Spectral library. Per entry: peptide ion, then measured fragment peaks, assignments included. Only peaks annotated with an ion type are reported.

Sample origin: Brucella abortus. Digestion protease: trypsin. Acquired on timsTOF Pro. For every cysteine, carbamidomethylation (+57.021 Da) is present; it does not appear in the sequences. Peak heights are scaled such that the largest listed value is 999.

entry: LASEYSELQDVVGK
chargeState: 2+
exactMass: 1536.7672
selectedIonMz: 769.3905
mz_values: [974.512,1537.762,887.480,1137.570,758.440,760.387,536.273,1353.649,1266.623,677.326,288.119,893.418,303.208,645.361,564.271,254.150,633.809,712.850,956.508,1235.572,651.310,244.170,517.302,383.198]
intensity_values: [999,649,330,309,277,273,258,221,190,144,132,124,119,108,91,78,74,72,72,72,68,64,64,62]
assignment: ["y9","prec","y8","y10","y7","prec-H2O++","a5","y12","y11","y12++","int. ASE","b8","y3","y6","b5","b3-H2O","y11++","y13++","y9-H2O","b11","b6","a3","y5","b4-H2O"]
P(correct): 0.99